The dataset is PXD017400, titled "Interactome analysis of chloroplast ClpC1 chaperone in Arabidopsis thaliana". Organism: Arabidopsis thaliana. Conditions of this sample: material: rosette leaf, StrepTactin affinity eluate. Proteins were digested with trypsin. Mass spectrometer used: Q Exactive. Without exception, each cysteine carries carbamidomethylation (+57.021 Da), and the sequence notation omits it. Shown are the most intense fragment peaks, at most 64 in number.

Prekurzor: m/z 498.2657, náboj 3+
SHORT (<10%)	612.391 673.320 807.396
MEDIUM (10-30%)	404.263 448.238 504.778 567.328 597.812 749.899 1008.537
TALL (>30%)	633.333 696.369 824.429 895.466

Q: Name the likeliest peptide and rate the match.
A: NLAGEIAQEYTKR
How sure: 0.99

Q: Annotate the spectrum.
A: 404.263 [y3+], 448.238 [y7++], 504.778 [y8++], 567.328 [y4+], 597.812 [y10++], 633.333 [y11++], 696.369 [y5+], 807.396 [y6-NH3+], 824.429 [y6+], 895.466 [y7+]

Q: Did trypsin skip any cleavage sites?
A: Yes: after K12 (1 in all).

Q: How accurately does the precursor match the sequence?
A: Theoretical m/z = 498.2633, thus error = +4.8 ppm.

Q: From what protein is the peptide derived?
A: 26S proteasome non-ATPase regulatory subunit 2 homolog A (RPN1A, Q9SIV2), residues 157 to 169.

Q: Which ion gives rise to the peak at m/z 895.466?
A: What appears at m/z 895.466 is y7+, namely the last 7 residues (AQEYTKR), charge 1+.